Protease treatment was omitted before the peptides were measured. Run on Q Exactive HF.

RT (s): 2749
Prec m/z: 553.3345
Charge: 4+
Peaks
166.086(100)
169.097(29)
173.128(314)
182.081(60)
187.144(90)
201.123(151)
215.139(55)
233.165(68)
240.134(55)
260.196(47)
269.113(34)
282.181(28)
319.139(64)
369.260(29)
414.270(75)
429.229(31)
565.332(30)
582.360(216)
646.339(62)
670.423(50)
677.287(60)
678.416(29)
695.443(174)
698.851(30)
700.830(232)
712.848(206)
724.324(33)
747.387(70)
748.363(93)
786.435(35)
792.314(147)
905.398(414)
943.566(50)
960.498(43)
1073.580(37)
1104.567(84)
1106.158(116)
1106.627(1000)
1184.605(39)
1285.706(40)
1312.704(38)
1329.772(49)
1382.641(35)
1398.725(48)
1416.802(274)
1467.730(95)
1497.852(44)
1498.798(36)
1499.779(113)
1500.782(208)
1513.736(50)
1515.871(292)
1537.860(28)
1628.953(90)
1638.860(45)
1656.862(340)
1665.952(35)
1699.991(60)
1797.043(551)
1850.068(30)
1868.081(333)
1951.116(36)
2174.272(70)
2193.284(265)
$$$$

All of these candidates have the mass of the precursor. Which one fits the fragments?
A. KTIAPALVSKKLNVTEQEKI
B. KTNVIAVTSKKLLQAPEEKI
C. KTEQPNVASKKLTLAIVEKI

The answer is A. Matched b and y ion counts: 16 for A, 2 for B and 2 for C.

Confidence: 0.99
Peak identities:
260.196: y2
646.339: y5
747.387: y6
960.498: y8
1073.580: y9
1329.772: y11
1416.802: y12
1515.871: y13
1628.953: y14
1699.991: y15
1797.043: y16
1868.081: y17
414.270: b4
582.360: b6
695.443: b7
1951.116: b18
1497.852: y13-H2O
1850.068: y17-H2O
565.332: b6-NH3
678.416: b7-NH3
240.134: internal APA
282.181: internal IAP